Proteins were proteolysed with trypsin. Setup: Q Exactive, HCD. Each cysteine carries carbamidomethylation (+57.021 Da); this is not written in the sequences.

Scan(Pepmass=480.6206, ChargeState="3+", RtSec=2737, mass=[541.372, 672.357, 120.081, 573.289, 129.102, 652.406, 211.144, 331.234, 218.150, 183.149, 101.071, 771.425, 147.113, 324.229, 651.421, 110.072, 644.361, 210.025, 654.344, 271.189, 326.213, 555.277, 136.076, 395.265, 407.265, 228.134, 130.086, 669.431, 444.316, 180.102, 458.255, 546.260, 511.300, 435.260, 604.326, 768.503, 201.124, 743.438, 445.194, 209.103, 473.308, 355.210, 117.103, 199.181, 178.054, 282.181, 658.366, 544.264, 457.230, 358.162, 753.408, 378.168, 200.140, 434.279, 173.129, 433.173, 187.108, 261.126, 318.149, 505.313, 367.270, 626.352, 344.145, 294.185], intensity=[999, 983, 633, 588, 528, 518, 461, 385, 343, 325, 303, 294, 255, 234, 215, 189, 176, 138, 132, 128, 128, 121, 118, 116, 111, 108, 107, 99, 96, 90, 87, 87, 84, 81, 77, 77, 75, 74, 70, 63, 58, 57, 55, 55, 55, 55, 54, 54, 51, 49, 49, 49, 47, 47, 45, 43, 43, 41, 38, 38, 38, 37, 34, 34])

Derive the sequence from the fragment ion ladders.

Neutral precursor mass: 1438.840 Da, from m/z 480.6206 at charge 3+.

y ions: C-terminus first, starting mass water plus a proton (19.018):
y1 147.113: +128.095 = K
y2 218.150: +71.037 = A
y3 331.234: +113.084 = L/I
y4 444.316: +113.082 = L/I
y5 541.372: +97.056 = P
y6 669.431: +128.059 = Q
y7 768.503: +99.072 = V
What remains between the final y ion and the whole peptide (MH+)? 671.34 = an open gap

The b-ion series, read from the N-terminus, with a start of 1.007 (one proton):
b? 573.289: +572.282 = an open gap
b? 672.357: +99.068 = V
b? 771.425: +99.068 = V

Sequence with mass gaps: (572.282 Da)VVQPLLAK. L = Leu or Ile.

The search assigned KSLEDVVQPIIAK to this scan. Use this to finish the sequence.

572.282 = KSLED (calculated 572.281)
Whole peptide: calculated 1438.840 Da, measured 1438.840.

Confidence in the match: confident
Explained peaks: y1 at 147.113 | y2 at 218.150 | y3 at 331.234 | y4 at 444.316 | y5 at 541.372 | y5++ at 271.189 | y6 at 669.431 | y7 at 768.503 | b5 at 573.289 | b6 at 672.357 | b7 at 771.425 | y1-H2O at 129.102 | y1-NH3 at 130.086 | y2-H2O at 200.140 | y2-NH3 at 201.124 | y6-NH3 at 652.406 | b5-H2O at 555.277 | b6-H2O at 654.344 | b7-H2O at 753.408 | a6 at 644.361 | internal PI-CO at 183.149 | internal PI at 211.144 | internal VQ at 228.134 | internal PII at 324.229 | internal EDV at 344.145 | internal LED at 358.162 | internal PIIA at 395.265 | internal SLED at 445.194 | internal LEDV at 457.230 | imm. Q at 101.071